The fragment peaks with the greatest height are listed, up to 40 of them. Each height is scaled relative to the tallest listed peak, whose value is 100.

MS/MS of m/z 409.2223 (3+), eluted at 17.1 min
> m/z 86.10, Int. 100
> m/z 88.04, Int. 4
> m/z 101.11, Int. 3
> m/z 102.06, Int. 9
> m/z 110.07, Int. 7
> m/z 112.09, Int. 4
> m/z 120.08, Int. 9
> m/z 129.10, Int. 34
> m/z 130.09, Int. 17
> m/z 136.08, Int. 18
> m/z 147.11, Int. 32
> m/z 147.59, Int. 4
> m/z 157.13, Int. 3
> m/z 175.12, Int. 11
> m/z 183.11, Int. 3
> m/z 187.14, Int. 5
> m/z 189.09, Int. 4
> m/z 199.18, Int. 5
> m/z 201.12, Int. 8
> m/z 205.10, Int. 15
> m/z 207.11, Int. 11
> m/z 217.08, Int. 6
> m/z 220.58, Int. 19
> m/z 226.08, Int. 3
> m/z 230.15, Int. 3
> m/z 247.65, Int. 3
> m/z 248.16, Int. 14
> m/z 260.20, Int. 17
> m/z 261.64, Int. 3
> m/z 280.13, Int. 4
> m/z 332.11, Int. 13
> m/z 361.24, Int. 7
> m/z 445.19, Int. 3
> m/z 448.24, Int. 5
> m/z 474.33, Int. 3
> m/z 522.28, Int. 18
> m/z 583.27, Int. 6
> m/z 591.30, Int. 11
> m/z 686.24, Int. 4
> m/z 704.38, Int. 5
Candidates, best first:
  RHDLLSEDLK - 99%
Modified residues: none
Formula: C52H88N16O18
Precursor error: -1.0 ppm
Share of listed intensity explained: 70%
Backbone bonds with an ion: 6 of 9
Neutral mass: 1224.645 Da
Assignments: imm. L/I 86.10, y1-H2O 129.10, y1 147.11, b4 522.28, y2 260.20, y1-NH3 130.09, b3^2 205.10, int. SED 332.11, y5 591.30, imm. E 102.06, int. LS 201.12, imm. H 110.07, int. SE 217.08, y6 704.38, int. SE-CO 189.09, imm. D 88.04, imm. R-NH3 112.09, b2^2 147.59, b4^2 261.64, int. LSED 445.19, int. LS-H2O 183.11, imm. K 101.11

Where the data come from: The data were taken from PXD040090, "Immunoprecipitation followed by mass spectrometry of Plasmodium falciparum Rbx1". Species of origin: Plasmodium falciparum 3D7. Conditions of this sample: genotype: episomal PfRbx1-myc expression; treatment: Myc-Trap immunoprecipitation; extract: anti-Myc immunoprecipitate eluate. Protein cleavage by trypsin. Instrument: Q Exactive HF, HCD.